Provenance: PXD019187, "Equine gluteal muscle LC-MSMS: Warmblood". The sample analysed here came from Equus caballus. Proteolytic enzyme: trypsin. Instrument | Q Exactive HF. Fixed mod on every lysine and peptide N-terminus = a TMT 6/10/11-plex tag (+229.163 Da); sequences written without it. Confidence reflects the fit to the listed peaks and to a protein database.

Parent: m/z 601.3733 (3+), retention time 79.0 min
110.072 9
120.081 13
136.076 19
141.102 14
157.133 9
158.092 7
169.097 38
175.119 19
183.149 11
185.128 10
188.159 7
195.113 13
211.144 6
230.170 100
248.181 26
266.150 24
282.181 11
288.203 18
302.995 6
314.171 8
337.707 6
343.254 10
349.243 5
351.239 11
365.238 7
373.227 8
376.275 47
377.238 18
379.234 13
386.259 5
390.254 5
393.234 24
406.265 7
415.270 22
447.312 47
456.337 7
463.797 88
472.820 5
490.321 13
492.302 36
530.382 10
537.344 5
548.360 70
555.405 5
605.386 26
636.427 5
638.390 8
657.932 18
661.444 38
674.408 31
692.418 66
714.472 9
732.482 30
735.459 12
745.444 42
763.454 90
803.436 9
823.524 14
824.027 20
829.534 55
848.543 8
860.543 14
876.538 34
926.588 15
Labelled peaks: {"376.275": "y1", "447.312": "y2", "548.360": "y3", "661.444": "y4", "732.482": "y5", "829.534": "y6", "415.270": "y6^2+", "926.588": "y7", "463.797": "y7^2+", "393.234": "b1", "492.302": "b2", "605.386": "b3", "692.418": "b4", "763.454": "b5", "876.538": "b6", "714.472": "y5-H2O", "406.265": "y6-H2O^2+", "674.408": "b4-H2O", "745.444": "b5-H2O", "365.238": "a1", "735.459": "a5", "848.543": "a6", "141.102": "internal PA-CO", "157.133": "internal AI-CO", "169.097": "internal PA", "183.149": "internal IP-CO", "185.128": "internal AI", "195.113": "internal PP", "211.144": "internal IP", "266.150": "internal PPA", "282.181": "internal AIP", "379.234": "internal AIPP", "136.076": "immonium Y", "230.170": "tag ion"}
Sequence: YVISAIPPALTAK 0.99
Theoretical neutral mass: 1801.1119 Da; Precursor mass error: -7.7 ppm; Explained intensity: 77%; Bond coverage: 12 of 12; Taxon: Equus caballus; Order taken from the database: none